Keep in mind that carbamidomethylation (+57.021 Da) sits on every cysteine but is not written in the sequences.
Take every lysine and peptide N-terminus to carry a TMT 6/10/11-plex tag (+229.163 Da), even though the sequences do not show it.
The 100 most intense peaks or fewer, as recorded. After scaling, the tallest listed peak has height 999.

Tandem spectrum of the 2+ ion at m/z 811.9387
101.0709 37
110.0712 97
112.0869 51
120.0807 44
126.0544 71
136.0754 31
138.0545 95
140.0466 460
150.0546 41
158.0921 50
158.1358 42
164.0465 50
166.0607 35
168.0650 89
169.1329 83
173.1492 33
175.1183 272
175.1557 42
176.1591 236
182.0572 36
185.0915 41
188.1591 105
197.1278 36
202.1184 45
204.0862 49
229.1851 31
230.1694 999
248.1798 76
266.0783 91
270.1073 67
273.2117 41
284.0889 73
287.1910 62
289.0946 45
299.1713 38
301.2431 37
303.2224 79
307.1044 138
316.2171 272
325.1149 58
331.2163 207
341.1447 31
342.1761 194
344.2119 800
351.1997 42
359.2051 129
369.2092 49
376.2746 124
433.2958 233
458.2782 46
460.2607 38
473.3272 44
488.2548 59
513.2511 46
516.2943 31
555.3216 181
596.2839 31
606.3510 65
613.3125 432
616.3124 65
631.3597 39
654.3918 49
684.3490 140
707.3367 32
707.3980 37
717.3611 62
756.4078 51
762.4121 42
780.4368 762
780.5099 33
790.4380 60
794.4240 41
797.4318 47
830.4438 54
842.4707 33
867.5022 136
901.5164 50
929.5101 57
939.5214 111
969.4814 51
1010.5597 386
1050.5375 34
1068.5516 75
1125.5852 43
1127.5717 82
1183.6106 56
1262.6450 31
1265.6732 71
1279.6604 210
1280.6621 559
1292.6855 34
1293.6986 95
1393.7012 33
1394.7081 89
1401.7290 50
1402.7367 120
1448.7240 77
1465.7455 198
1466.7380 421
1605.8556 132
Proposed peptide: NPGDAPTSVPVPSR
Certainty: very strong
Modified residues: only the fixed ones; Monoisotopic mass: 1621.8627 Da; Precursor mass error: +0.1 ppm; Matched intensity: 40%; Bond coverage: 9 of 13; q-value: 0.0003; Protein's organism: Nematostella vectensis
Fragment assignments: 112.0869: immonium R-NH3, 158.0921: y1-NH3, 175.1183: y1, 230.1694: tag ion, 270.1073: int PGD, 316.2171: a1, 341.1447: int PGDA, 342.1761: y3-NH3, 344.2119: b1, 359.2051: y3, 555.3216: y5, 596.2839: b4-NH3, 613.3125: b4, 654.3918: y6, 684.3490: b5, 842.4707: y8, 939.5214: y9, 969.4814: b8, 1010.5597: y10, 1050.5375: b9-H2O, 1068.5516: b9, 1125.5852: y11, 1262.6450: y13-NH3, 1279.6604: y13

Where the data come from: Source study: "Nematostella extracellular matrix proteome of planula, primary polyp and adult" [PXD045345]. Species: Nematostella vectensis. Conditions of this sample: material: decellularized mesoglea (extracellular matrix). The peptides come from proteins digested with trypsin. Spectra were acquired on Q Exactive.